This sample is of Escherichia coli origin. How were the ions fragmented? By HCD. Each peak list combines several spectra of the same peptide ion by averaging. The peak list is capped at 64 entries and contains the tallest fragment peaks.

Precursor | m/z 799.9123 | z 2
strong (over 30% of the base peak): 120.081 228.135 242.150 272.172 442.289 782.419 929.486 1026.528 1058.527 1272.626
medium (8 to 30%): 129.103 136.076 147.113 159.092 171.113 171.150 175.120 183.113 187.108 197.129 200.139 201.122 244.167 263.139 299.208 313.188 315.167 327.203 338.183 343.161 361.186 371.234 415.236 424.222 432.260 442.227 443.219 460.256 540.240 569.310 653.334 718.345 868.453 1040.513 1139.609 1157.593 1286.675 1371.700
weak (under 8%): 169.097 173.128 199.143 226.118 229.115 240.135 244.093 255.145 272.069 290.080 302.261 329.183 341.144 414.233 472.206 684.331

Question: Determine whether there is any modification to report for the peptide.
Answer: No, none to report.

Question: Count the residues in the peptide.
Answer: 15 residues in total.

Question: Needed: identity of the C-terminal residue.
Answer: R, arginine.

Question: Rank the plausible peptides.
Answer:
1) GAVVDVEFPQDAVPR, very high, 99%

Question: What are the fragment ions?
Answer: 120.081 is Imm-F, 171.113 is internal AV, 171.150 is internal VV-CO, 175.120 is y1, 197.129 is internal VP, 199.143 is internal VV, 200.139 is a3, 201.122 is internal VE-CO, 226.118 is internal PQ, 228.135 is b3, 229.115 is internal VE, 244.093 is internal QD, 255.145 is y2-NH3, 272.172 is y2, 299.208 is a4, 327.203 is b4, 341.144 is internal PQD, 414.233 is a5, 424.222 is b5-H2O, 442.227 is b5, 443.219 is internal VDVE, 782.419 is y7, 929.486 is y8, 1040.513 is y9-H2O, 1058.527 is y9, 1272.626 is y11, 1371.700 is y12

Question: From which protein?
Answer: ATP synthase subunit beta (atpD, P0ABB4), residues 11 to 25.

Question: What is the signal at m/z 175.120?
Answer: m/z 175.120 is labelled y1, which refers to the last residue (R), charge 1+.

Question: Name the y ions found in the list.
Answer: y1, y2, y7, y8, y9, y11 and y12.

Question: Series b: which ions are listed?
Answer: b3, b4 and b5.